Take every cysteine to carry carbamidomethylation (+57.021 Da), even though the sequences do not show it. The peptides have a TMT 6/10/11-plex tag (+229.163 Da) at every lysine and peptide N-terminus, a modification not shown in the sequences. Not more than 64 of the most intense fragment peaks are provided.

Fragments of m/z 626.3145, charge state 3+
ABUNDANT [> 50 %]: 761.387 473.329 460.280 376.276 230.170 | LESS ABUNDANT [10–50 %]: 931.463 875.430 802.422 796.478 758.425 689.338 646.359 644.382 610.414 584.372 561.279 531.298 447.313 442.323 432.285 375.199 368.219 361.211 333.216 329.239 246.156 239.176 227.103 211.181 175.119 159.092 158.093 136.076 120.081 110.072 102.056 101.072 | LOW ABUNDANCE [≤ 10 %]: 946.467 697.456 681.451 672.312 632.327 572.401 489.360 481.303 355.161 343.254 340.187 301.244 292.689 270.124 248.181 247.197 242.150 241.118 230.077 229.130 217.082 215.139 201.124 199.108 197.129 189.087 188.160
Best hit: MVWDNAEIQWEAR, probability 0.99
Modifications: only the fixed ones
Molecular formula: C81[13C]4H126N21[15N]O24S
Precursor mass error: +4.1 ppm
Share of listed intensity explained: 46%
Cleavages seen: 12 of 12
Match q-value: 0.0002
Protein match: Ecto-ADP-ribosyltransferase 3 (Art3, Q8R2G4)
Position in protein: 68-80
Species: Mus musculus
Precursor neutral mass: 1875.922 Da
Peak labels:
  101.072 imm. Q
  102.056 imm. E
  158.093 y1-NH3
  159.092 imm. W
  175.119 y1
  229.130 y2-NH3
  230.170 tag ion
  246.156 y2
  333.216 a1
  361.211 b1
  375.199 y3
  432.285 a2
  460.280 b2
  561.279 y4
  646.359 b3
  672.312 y5-NH3
  689.338 y5
  761.387 b4
  802.422 y6
  875.430 b5
  931.463 y7
  946.467 b6

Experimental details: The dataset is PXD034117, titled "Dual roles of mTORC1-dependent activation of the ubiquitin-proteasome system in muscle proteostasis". Material from Mus musculus was analysed. Sample details: material: skeletal muscle. Proteolysis was carried out with trypsin. MS instrument: Q Exactive HF.